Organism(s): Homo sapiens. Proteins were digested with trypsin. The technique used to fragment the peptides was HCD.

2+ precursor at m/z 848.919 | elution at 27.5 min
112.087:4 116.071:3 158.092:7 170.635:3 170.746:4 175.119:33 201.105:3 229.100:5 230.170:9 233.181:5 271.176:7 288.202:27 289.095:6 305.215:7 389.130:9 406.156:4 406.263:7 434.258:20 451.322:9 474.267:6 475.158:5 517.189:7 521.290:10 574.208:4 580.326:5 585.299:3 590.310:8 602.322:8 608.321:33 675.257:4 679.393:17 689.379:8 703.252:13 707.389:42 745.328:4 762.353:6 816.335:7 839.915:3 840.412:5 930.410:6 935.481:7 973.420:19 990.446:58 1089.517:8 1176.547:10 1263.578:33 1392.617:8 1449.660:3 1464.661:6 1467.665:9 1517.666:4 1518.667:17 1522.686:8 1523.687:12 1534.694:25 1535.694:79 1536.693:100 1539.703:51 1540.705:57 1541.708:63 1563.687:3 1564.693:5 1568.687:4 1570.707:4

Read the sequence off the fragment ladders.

The precursor is at m/z 848.919, its charge is 2+, and its neutral mass is 1695.823 Da.

From a start of water plus a proton (19.018), the y ions read from the C-terminal end:
y1 175.119: +156.101 = R
y2 288.202: +113.083 = L/I
y ion 474.267: +186.065 = perhaps W, or A + D, or E + G (order unknown)
y ion 602.322: +128.055 = Q
y ion 762.353: +160.031 = C(+57.02)
y ion 990.446: +228.093 = perhaps D + L/I, or E + V, or M + P, or N + N (order unknown)
y ion 1089.517: +99.071 = V
y ion 1176.547: +87.030 = S
y ion 1263.578: +87.031 = S
The gap from the last y ion to the whole peptide (MH+) is 433.25, which corresponds to E with the terminal +304.21

Reading from the N-terminal end, the b series starts at a proton (1.007):
b1 434.258: +433.251 = E with the terminal +304.21
b2 521.290: +87.032 = S
b3 608.321: +87.031 = S
b4 707.389: +99.068 = V
b6 935.481: +228.092 = perhaps D + L/I, or E + V, or M + P, or N + N (order unknown)

Putting the steps together: (+304.21)-ESSV(228.092 Da)C(+57.02)Q(186.065 Da)LR. This is not a full sequence. L stands for leucine or isoleucine, which have the same mass.

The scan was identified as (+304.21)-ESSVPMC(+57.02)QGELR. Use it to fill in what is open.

Gap 228.092 -> PM (228.093)
Gap 186.065 -> GE (186.064)
Peptide mass: 1695.824 Da (calculated).

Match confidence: 0.99
Annotation: y1 at 175.119; y2 at 288.202; y4 at 474.267; y5 at 602.322; y6 at 762.353; y8 at 990.446; y9 at 1089.517; y10 at 1176.547; y11 at 1263.578; b1 at 434.258; b2 at 521.290; b3 at 608.321; b4 at 707.389; b6 at 935.481; y1-NH3 at 158.092; y2-NH3 at 271.176; y5-NH3 at 585.299; y6-NH3 at 745.328; y8-NH3 at 973.420; b3-H2O at 590.310; b4-H2O at 689.379; b10-NH3 at 1392.617; a1 at 406.263; a3 at 580.326; a4 at 679.393; prec-H2O^2+ at 839.915; prec-NH3^2+ at 840.412; int PMC(+57.02) at 389.130; int C(+57.02)QGE at 475.158; int PMC(+57.02)Q at 517.189; int PMC(+57.02)QG at 574.208; int PMC(+57.02)QGE at 703.252; R-NH3 immonium at 112.087; cleaved tag at 305.215